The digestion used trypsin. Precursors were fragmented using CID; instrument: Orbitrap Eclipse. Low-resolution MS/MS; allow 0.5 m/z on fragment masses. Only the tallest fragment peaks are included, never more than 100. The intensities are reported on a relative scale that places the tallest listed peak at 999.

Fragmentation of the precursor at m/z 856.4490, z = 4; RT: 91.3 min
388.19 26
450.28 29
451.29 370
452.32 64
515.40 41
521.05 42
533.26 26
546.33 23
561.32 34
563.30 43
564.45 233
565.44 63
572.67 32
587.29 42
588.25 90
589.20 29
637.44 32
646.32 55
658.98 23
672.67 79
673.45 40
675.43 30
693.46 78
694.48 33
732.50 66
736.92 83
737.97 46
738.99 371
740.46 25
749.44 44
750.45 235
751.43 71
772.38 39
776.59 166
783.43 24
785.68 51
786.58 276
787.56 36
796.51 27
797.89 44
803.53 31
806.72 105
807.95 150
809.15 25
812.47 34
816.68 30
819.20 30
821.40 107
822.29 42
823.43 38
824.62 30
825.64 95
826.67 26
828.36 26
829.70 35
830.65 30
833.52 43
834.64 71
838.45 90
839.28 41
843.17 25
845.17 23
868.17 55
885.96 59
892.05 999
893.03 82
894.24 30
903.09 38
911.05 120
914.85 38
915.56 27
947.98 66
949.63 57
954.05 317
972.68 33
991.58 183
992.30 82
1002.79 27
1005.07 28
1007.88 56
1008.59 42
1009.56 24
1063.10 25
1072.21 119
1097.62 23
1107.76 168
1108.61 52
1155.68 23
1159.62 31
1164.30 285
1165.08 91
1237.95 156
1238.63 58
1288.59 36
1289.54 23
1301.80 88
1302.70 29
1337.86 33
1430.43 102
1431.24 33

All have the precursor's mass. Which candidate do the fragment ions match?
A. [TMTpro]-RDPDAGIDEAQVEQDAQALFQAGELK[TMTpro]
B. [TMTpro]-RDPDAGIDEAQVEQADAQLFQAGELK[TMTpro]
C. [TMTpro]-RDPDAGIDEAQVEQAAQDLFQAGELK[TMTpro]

The answer is A.

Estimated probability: 99%
Ion assignments: [(451.29, "y1"), (452.32, "y1+i"), (564.45, "y2"), (565.44, "y2+i"), (675.43, "y3-H2O"), (693.46, "y3"), (694.48, "y3+i"), (736.92, "b11^2"), (750.45, "y4"), (751.43, "y4+i"), (786.58, "b12^2"), (803.53, "y5-H2O"), (821.40, "y5"), (822.29, "y5+i"), (949.63, "y6"), (1072.21, "b17^2"), (1107.76, "b18^2"), (1164.30, "b19^2"), (1237.95, "b20^2"), (1301.80, "b21^2"), (1430.43, "b24^2")]